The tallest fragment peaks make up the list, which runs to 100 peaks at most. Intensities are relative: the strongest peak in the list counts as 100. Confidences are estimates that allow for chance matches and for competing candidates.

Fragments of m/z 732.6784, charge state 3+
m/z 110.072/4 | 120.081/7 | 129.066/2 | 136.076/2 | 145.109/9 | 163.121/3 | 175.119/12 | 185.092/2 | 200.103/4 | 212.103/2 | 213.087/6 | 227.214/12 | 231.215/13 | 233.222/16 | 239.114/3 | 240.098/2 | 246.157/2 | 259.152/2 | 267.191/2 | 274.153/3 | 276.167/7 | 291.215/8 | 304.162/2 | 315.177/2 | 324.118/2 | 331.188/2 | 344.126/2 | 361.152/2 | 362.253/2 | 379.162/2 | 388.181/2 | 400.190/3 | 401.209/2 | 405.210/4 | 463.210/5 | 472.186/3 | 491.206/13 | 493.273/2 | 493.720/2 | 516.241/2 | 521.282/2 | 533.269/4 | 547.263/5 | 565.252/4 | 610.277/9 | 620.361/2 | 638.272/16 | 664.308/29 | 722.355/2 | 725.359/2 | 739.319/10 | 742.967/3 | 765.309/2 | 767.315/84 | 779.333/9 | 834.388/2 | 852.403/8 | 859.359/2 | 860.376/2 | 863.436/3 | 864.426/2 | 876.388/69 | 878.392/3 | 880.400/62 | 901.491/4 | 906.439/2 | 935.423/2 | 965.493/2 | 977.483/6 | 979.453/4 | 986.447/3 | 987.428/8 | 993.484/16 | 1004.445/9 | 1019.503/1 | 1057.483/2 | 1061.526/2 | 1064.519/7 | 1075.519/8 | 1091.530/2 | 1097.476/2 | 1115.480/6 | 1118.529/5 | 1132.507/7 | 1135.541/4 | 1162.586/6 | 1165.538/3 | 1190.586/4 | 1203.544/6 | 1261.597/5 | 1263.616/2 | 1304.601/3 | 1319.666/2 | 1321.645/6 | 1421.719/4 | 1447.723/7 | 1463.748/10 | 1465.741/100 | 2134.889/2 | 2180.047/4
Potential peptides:
1. [+144.1021]-EGC[+57.0215]FELLAQQPDMQTER [99%]
Modified residues: an iTRAQ 4-plex tag on the N-terminus and carbamidomethylation on C3 | Calculated mass: 2195.0109 Da | Error: +1.1 ppm | Share of listed intensity explained: 57% | Bonds covered: 15 of 16 | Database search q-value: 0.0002 | Organism: Neisseria gonorrhoeae
Peaks accounted for:
767.32	b(5)+
876.39	y(7)+
880.40	b(6)+
664.31	y(5)+
638.27	b(4)+
993.48	b(7)+
491.21	b(3)+
175.12	y(1)+
739.32	a(5)+
779.33	y(6)+
1004.45	y(8)+
145.11	intact tag
610.28	a(4)+
852.40	a(6)+
987.43	y(8)-NH3+
1064.52	b(8)+
1132.51	y(9)+
120.08	immonium F
1203.54	y(10)+
213.09	internal PD
1115.48	y(9)-NH3+
463.21	a(3)+
405.21	y(3)+
533.27	y(4)+
200.10	internal AQ
274.15	b(1)+
472.19	internal QPDM
859.36	y(7)-NH3+
246.16	a(1)+
493.72	y(8)-H2O++
344.13	internal PDM
361.15	internal MQT
516.24	y(4)-NH3+
965.49	a(7)+
304.16	y(2)+
185.09	internal PD-CO
388.18	y(3)-NH3+

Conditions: The sample derives from Neisseria gonorrhoeae. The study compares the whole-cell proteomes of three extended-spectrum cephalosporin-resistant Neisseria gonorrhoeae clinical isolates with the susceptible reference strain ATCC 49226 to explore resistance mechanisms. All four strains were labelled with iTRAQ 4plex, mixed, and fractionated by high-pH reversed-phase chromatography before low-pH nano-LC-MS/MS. Proteins were subjected to digestion with trypsin. Mass spectrometer: Q Exactive.